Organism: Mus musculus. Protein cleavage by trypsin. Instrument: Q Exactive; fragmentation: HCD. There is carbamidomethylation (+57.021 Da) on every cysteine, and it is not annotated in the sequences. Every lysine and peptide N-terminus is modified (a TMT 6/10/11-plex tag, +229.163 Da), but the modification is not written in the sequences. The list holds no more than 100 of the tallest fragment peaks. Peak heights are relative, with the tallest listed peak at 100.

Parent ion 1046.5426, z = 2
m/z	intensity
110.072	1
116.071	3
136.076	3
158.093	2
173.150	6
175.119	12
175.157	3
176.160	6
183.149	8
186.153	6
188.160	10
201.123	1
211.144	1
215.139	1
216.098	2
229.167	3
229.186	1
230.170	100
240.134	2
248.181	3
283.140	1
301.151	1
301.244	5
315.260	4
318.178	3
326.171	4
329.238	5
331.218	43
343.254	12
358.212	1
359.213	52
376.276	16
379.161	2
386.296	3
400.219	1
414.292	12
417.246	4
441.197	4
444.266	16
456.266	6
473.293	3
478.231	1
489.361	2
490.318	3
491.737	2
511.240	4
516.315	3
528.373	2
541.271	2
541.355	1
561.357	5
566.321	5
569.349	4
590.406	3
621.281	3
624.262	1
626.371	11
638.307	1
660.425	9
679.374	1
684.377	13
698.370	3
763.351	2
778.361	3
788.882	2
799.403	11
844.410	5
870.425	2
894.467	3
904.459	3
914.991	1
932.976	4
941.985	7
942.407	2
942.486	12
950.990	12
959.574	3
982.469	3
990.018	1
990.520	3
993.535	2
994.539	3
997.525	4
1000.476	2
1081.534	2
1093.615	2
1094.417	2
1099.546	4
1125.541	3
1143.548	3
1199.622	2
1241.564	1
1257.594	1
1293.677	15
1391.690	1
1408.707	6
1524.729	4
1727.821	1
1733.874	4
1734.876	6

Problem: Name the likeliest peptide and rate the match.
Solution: EPLDDGGSVVTNYVVE(+14.02)R
Conf.: good

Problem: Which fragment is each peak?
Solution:
- 136.076: immonium Y
- 158.093: y1-17
- 175.119: y1
- 230.170: cleaved tag
- 301.151: y2-17
- 318.178: y2
- 326.171: int(PLD)
- 331.218: a1
- 359.213: b1
- 379.161: int(TNY)
- 400.219: y3-17
- 417.246: y3
- 441.197: int(PLDD)
- 456.266: b2
- 478.231: int(VTNY)
- 516.315: y4
- 541.355: a3
- 569.349: b3
- 679.374: y5
- 684.377: b4
- 799.403: b5
- 894.467: y7
- 982.469: b8-18
- 993.535: y8
- 1000.476: b8
- 1081.534: b9-18
- 1099.546: b9
- 1293.677: y12
- 1391.690: y13-17
- 1408.707: y13
- 1733.874: y16
- 1734.876: y16 13C

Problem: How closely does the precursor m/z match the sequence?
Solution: The expected m/z is 1046.5416, making the error +0.9 ppm.